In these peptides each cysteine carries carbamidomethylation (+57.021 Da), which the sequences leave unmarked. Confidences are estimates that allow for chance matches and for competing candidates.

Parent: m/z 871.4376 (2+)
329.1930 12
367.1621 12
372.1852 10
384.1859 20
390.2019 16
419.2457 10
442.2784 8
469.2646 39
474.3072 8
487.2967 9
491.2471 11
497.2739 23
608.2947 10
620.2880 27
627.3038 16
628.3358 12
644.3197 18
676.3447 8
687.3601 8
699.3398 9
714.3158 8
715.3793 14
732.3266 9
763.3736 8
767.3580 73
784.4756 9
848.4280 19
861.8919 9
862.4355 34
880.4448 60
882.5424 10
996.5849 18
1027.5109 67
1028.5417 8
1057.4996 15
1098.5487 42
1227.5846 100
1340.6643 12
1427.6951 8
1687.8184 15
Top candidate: SLNSLEAFIFETQDK
Chance of being right: 0.99
Other possibilities: -
Formula: C78H120N18O27 | Calculated mass: 1740.8570 Da | Mass error: +2.1 ppm | Matched intensity: 65% | Cleavages seen: 10 of 14 | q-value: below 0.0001 | Source protein: Hypoxia up-regulated protein 1 (hyou1, A0A8D0CW97) | Location: 718-732 | Precursor neutral mass: 1740.861 Da | Residues whose order the peaks leave open: S1-N3, Q13-K15
Labelled peaks: 372.1852 is y3-18; 384.1859 is b4-18; 390.2019 is y3; 491.2471 is y4; 497.2739 is b5-18; 620.2880 is y5; 627.3038 is b6-17; 644.3197 is b6; 767.3580 is y6; 862.4355 is b8; 880.4448 is y7; 1027.5109 is y8; 1098.5487 is y9; 1227.5846 is y10; 1340.6643 is y11; 1427.6951 is y12

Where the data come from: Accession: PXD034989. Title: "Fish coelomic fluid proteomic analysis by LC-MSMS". Peptides were produced with trypsin as the protease. Acquired on timsTOF Pro.